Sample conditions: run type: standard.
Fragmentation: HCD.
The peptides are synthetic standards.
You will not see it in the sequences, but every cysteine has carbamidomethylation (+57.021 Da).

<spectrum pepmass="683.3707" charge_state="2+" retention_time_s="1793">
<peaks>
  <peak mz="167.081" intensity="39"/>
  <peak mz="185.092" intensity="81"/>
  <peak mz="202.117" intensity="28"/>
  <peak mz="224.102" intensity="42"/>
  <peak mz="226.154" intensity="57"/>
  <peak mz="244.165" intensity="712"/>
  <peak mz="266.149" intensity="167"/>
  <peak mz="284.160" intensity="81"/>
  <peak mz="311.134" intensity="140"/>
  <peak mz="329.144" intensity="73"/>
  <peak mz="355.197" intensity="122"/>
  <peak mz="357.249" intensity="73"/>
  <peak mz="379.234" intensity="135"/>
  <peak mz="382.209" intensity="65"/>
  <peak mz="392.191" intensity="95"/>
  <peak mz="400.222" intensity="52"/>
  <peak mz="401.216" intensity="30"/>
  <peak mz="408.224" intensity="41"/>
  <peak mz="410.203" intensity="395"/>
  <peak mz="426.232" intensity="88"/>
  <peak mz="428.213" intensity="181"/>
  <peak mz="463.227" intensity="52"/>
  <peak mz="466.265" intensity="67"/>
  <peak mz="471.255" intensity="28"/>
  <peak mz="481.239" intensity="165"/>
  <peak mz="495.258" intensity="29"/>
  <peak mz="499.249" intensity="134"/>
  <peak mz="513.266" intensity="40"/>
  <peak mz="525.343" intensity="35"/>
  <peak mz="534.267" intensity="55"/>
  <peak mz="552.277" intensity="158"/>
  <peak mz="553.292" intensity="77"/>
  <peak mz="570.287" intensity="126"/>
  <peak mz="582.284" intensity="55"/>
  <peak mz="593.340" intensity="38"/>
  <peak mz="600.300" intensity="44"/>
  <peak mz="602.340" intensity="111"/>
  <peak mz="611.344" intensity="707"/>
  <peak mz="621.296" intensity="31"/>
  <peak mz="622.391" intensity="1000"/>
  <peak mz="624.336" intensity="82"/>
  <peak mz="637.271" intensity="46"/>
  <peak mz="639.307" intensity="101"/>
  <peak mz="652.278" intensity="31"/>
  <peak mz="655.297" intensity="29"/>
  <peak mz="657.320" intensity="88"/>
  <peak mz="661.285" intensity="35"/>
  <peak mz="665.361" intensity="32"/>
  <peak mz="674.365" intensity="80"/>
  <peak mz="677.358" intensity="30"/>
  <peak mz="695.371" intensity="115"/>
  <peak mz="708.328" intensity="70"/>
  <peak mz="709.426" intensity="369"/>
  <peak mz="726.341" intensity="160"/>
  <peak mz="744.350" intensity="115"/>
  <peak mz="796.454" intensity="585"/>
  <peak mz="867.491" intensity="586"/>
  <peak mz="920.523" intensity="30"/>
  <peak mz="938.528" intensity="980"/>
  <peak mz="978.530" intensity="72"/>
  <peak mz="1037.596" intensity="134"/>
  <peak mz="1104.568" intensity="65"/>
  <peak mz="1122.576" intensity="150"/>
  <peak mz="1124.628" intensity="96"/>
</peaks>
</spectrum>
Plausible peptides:
#1 GSPSVAASSPPAIPK (99%)
Formula: C60H100N16O20
Calculated mass: 1364.7300 Da
Precursor error: -2.3 ppm
Explained intensity: 87%
Observed mass: 1364.727 Da
Peak identities:
- 622.39: y6
- 938.53: y10
- 244.17: y2
- 611.34: y13++
- 867.49: y9
- 796.45: y8
- 410.20: b5-H2O
- 709.43: y7
- 428.21: b5
- 266.15: PPA internal
- 481.24: b6-H2O
- 726.34: b9-H2O
- 552.28: b7-H2O
- 1122.58: b13
- 311.13: b4-H2O
- 379.23: PPAI internal
- 1037.60: y11
- 499.25: b6
- 570.29: b7
- 355.20: PSVA internal
- 744.35: b9
- 602.34: y13-H2O++
- 639.31: b8-H2O
- 1124.63: y12
- 426.23: PSVAA internal
- 657.32: b8
- 185.09: SP internal
- 284.16: PSV internal
- 674.37: precursor-H2O++
- 329.14: b4
- 357.25: y3
- 1104.57: b13-H2O
- 226.15: y2-H2O
- 224.10: b3-H2O
- 513.27: PSVAAS internal
- 167.08: SP-H2O internal
- 525.34: y5
- 920.52: y10-H2O
- 471.26: a6